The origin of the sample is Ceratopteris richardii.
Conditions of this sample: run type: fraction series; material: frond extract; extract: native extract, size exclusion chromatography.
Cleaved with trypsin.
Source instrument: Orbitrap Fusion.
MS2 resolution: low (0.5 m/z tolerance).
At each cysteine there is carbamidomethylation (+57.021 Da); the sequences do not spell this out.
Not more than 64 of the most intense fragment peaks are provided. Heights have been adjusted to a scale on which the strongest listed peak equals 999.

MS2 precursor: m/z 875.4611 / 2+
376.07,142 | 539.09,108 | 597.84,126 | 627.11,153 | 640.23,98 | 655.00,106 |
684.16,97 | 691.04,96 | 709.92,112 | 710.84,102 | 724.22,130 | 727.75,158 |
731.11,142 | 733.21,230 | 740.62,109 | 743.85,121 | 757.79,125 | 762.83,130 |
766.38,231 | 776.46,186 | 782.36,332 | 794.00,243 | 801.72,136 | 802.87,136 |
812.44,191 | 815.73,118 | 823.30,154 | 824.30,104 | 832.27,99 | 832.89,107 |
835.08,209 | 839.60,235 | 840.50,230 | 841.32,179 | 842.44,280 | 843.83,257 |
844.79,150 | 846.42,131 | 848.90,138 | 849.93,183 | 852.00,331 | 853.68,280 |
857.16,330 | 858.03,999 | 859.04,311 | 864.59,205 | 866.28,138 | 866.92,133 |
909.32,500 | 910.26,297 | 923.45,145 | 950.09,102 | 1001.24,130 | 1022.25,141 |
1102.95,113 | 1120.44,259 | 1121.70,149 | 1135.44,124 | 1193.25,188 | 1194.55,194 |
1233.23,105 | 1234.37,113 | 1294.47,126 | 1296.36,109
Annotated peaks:
- 376.07: y4
- 539.09: y5 or b6-H2O
- 724.22: y7
- 782.36: y16++
- 823.30: b9-H2O
- 852.00: y8
- 866.28: p-H2O++
- 909.32: y9
- 910.26: y9 13C
- 1022.25: y10
- 1193.25: y12
- 1294.47: y13
Plausible peptides:
1. SVVGLTGNIGQANYSAAK, probability 0.99
Share of listed intensity explained: 22%
Backbone bonds with an ion: 8 of 17
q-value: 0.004
Protein: 3-oxoacyl-[acyl-carrier-protein] reductase (KP509_14G057000, A0A8T2TC01)
Neutral mass: 1748.908 Da
Specificity: one end was not made by the enzyme